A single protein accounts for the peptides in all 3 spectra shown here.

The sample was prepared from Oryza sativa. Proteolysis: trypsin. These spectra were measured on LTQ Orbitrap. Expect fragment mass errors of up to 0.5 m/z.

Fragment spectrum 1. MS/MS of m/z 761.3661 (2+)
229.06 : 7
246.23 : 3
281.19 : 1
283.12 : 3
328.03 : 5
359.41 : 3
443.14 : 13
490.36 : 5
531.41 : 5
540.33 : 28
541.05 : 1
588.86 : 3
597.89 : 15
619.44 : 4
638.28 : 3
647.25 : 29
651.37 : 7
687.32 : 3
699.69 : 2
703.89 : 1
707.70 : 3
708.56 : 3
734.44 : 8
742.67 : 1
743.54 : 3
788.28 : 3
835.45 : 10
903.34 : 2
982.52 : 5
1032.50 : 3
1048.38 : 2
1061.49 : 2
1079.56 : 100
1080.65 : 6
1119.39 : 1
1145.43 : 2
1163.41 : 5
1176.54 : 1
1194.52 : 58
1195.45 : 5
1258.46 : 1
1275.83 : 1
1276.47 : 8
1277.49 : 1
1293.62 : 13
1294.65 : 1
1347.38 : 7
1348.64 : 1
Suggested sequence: DIVDPFTDEMLAR
Conf.: high, 99%
Peak annotations:
  246.23 y2
  328.03 b3
  359.41 y3
  443.14 b4
  490.36 y4
  531.41 y9-H2O 2+
  540.33 b5
  588.86 y10-H2O 2+
  597.89 y10 2+
  619.44 y5
  638.28 y11-H2O 2+
  647.25 y11 2+
  687.32 b6
  734.44 y6
  788.28 b7
  835.45 y7
  903.34 b8
  982.52 y8
  1032.50 b9
  1061.49 y9-H2O
  1079.56 y9
  1080.65 y9 M+1
  1163.41 b10
  1176.54 y10-H2O
  1194.52 y10
  1195.45 y10 M+1
  1276.47 b11
  1277.49 b11 M+1
  1293.62 y11
  1294.65 y11 M+1

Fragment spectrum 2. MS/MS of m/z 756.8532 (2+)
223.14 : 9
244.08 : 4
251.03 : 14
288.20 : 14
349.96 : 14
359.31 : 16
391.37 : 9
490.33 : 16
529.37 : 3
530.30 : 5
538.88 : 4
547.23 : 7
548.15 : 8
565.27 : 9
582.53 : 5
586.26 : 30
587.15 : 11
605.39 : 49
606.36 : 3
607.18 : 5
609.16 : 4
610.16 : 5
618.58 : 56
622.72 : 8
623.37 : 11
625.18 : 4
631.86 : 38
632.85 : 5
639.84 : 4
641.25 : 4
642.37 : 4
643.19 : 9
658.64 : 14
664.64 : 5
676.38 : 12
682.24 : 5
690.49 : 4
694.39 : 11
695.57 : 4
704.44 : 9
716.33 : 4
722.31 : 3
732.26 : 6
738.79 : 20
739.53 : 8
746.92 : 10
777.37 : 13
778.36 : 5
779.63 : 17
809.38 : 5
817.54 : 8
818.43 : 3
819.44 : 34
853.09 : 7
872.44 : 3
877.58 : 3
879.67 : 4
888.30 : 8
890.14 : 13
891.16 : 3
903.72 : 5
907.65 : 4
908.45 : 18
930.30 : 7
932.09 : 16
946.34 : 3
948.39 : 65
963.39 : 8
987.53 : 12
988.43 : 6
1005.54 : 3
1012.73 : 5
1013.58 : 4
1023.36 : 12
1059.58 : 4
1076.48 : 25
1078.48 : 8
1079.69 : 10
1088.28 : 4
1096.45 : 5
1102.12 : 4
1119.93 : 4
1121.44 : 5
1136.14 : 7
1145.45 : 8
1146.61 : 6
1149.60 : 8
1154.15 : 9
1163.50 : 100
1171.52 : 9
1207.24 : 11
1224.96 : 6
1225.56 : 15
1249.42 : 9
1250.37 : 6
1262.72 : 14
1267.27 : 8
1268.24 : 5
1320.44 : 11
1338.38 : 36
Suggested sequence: SYVSQEDVDMAIR
Conf.: high, 99%
Peak annotations:
  223.14 a2
  251.03 b2
  288.20 y2
  349.96 b3
  359.31 y3
  490.33 y4
  547.23 b5-H2O
  548.15 b5-NH3
  565.27 b5
  605.39 y5
  606.36 y5 M+1
  631.86 y11 2+
  676.38 b6-H2O
  694.39 b6
  695.57 b6 M+1
  704.44 y6
  809.38 b7
  819.44 y7
  908.45 b8
  948.39 y8
  1005.54 b9-H2O
  1023.36 b9
  1076.48 y9
  1145.45 y10-H2O
  1163.50 y10
  1225.56 b11
  1262.72 y11
  1320.44 b12-H2O
  1338.38 b12

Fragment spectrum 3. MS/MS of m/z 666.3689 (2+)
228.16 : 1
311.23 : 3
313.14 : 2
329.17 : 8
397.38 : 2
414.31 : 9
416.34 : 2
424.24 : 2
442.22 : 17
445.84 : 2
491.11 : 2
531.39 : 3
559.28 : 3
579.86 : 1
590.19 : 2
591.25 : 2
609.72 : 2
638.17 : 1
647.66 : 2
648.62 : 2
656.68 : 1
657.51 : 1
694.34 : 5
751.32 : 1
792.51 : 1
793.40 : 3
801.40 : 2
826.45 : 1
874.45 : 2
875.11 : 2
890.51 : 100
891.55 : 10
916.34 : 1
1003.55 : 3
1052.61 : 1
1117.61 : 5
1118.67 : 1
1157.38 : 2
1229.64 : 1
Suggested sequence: ITNLPVYDQIR
Conf.: high, 99%
Peak annotations:
  311.23 b3-H2O
  329.17 b3
  414.31 a4
  442.22 b4
  445.84 y7 2+
  531.39 y4
  559.28 y9 2+
  609.72 y10 2+
  694.34 y5
  793.40 y6
  801.40 b7
  890.51 y7
  891.55 y7 M+1
  1003.55 y8
  1117.61 y9
  1118.67 y9 M+1

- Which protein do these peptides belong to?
  DNA replication licensing factor MCM2 (MCM2, Q2R482).

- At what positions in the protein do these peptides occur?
  ITNLPVYDQIR (336-346), DIVDPFTDEMLAR (716-728), SYVSQEDVDMAIR (837-849).

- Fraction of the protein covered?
  Of 961 residues, they cover 37 (4%).